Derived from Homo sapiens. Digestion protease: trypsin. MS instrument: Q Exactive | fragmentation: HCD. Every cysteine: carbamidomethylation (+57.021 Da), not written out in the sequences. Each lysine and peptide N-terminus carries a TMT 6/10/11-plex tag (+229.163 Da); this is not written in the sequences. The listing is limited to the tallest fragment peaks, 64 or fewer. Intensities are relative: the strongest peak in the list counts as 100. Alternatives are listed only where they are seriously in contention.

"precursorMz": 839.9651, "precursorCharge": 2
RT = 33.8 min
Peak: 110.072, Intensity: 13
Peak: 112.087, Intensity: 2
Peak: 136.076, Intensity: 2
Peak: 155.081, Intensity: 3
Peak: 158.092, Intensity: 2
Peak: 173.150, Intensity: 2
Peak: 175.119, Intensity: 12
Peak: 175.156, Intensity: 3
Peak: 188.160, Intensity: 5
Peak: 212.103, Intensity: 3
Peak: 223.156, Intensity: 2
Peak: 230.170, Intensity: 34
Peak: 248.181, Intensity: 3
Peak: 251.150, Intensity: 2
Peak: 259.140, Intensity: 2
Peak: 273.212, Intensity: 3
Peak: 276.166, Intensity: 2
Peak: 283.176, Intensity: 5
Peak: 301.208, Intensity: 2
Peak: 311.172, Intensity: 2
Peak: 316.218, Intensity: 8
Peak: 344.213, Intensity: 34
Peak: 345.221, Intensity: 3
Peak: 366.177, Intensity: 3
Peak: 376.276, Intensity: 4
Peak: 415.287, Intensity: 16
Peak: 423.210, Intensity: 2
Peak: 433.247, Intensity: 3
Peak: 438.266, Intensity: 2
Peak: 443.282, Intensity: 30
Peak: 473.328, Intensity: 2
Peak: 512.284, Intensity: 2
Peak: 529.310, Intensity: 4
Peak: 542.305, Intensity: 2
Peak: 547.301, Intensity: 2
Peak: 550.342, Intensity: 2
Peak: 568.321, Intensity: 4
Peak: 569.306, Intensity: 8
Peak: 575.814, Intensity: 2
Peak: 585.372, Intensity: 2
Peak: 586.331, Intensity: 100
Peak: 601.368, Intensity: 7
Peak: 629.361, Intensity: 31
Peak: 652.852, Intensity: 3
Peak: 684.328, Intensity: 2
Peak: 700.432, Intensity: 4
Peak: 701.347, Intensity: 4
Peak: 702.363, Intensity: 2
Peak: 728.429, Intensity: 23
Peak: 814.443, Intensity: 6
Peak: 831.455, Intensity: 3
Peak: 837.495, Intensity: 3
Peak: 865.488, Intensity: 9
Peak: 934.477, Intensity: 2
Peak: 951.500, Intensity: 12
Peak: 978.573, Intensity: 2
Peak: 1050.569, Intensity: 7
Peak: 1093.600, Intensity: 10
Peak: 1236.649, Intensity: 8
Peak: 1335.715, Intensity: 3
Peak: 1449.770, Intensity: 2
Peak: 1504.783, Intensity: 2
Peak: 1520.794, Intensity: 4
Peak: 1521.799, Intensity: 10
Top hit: NVWVHLDGPGVTR
Confidence: 99%
Modified residues: only the fixed ones
Molecular formula: C73[13C]4H120N21[15N]O20
Calculated mass: 1677.9154 Da
Matched intensity: 86%
Backbone bonds with an ion: 11 of 12
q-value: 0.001
Protein match: Coagulation factor XIII A chain (F13A1, P00488)
Neutral mass: 1677.916 Da
Order not shown by the fragments: P9-G10
Peak assignments: y1 175.119, y2 276.166, y5 529.310, y6 586.331, y8 814.443, y9 951.500, y10 1050.569, y11 1236.649, y12 1335.715, b1 344.213, b2 443.282, b3 629.361, b4 728.429, b5 865.488, b6 978.573, b7 1093.600, b7^2 547.301, b8^2 575.814, b10^2 652.852, y1-NH3 158.092, y2-NH3 259.140, y5-NH3 512.284, y6-H2O 568.321, y6-NH3 569.306, y7-NH3 684.328, y9-NH3 934.477, a1 316.218, a2 415.287, a3 601.368, a4 700.432, a5 837.495, p-NH3^2 831.455, internal GP 155.081, internal GPG 212.103, internal HL-CO 223.156, internal HL 251.150, internal GPGV 311.172, internal HLD 366.177, immonium H 110.072, immonium R-NH3 112.087, tag ion 230.170